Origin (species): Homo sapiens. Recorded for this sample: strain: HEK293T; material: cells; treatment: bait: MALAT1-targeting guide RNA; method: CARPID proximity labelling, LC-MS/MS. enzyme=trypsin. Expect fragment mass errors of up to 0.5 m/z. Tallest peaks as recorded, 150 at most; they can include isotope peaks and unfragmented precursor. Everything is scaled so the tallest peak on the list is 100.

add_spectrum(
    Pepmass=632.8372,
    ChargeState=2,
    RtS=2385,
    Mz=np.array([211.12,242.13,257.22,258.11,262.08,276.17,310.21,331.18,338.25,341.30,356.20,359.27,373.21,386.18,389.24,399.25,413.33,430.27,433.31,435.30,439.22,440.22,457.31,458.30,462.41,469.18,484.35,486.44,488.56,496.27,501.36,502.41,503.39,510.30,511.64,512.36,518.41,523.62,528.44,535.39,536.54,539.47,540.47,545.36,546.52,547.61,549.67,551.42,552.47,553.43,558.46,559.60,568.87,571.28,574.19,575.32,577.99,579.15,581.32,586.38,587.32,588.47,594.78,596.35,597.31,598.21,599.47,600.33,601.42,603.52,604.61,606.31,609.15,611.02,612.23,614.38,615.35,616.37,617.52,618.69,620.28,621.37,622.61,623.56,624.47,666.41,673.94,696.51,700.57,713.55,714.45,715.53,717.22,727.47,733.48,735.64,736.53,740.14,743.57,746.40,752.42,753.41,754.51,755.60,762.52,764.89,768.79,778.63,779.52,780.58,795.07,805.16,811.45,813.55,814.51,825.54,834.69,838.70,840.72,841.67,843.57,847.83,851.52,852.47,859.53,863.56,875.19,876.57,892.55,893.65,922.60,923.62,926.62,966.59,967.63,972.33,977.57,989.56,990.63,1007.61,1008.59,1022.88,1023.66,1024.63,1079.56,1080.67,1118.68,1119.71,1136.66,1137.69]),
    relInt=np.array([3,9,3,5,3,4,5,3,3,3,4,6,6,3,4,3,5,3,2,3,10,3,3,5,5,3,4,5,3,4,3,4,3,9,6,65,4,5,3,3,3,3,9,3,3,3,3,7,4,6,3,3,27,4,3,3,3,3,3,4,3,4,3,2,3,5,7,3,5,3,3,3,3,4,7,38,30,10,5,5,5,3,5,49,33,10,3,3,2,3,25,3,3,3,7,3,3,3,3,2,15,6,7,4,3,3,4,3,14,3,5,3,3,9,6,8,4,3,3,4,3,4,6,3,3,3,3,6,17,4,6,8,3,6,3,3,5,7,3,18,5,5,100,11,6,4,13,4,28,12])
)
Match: KEDILNYLEK
How sure: probable, 90%
Molecular formula: C57H93N13O19 | Monoisotopic mass: 1263.6711 Da | Precursor mass error: -8.9 ppm | Explained intensity: 23% | Cleavages seen: 8 of 9 | Source protein: Lipoamide acyltransferase component of branched-chain alpha-keto acid dehydrogenase complex, mitochondrial (DBT, P11182) | Residues: 202-211 | Protein's organism: Homo sapiens | Residues whose order the peaks leave open: N6-Y7
Peak annotations:
y2: 276.17
b3-NH3: 356.20
b3: 373.21
y3: 389.24
a4: 458.30
y9 2+: 568.87
b5: 599.47
b5 M+1: 600.33
p-H2O 2+: 623.56
y5: 666.41
y6: 779.52
y6 M+1: 780.58
b7: 876.57
y7: 892.55
y7 M+1: 893.65
y8: 1007.61
y8 M+1: 1008.59
b9: 1118.68
y9: 1136.66
y9 M+1: 1137.69